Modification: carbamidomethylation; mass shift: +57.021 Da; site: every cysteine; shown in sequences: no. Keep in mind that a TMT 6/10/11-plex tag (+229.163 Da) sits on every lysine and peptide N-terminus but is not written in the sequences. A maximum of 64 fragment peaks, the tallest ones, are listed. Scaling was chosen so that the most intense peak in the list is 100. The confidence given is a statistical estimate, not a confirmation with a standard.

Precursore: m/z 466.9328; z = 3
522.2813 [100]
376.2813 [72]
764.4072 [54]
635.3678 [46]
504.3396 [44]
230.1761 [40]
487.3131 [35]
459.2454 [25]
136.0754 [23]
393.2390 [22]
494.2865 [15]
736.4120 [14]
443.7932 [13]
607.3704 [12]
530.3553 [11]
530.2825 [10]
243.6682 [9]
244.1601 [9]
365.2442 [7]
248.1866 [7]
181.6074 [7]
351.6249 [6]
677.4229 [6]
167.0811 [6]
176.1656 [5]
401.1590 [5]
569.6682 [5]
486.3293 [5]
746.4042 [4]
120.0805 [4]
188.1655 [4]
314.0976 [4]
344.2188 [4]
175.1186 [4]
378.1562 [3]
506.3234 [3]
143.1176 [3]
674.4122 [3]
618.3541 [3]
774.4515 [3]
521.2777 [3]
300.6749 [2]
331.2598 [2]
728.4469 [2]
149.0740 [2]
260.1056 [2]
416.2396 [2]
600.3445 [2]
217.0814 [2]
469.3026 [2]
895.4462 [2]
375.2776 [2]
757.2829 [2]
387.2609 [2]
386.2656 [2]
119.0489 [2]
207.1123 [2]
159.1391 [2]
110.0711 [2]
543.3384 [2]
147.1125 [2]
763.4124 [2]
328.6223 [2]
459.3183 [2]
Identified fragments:
- y1 +K, 376.28
- y2 +Q, 504.34
- b1 +Y, 393.24
- b2 +E, 522.28
- b3 +L, 635.37
- b4 +E, 764.41
- b5 +M, 895.45
- y2-H2O, 486.33
- y2-NH3, 487.31
- y2-NH3++, 244.16
- y3-NH3, 618.35
- b4-H2O, 746.40
- a1, 365.24
- a2, 494.29
- a3, 607.37
- a4, 736.41
- immonium Y, 136.08
Top candidate: YELEMQK
Certainty: 99%
Chemical formula: C57[13C]8H105N11[15N]2O18S
Calculated monoisotopic mass: 1397.7630 Da
Precursor error: +9.7 ppm
Matched intensity: 66%
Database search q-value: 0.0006
Source protein: Peptide chain release factor 2 (prfB, P66024)
Residues: 296-302
Species: Escherichia coli
Precursor neutral mass: 1397.777 Da

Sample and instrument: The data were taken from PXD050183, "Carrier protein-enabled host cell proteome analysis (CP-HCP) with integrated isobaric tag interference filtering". In terms of species, the sample is from Escherichia coli. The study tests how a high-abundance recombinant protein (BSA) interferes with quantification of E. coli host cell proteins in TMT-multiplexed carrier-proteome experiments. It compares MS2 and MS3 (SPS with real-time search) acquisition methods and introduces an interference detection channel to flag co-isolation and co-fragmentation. Conditions of this sample: strain: DH5-alpha; material: cell lysate digest; medium: LB broth. Proteins were cut into peptides with trypsin. The spectra come from Orbitrap Fusion, and fragmentation was by HCD.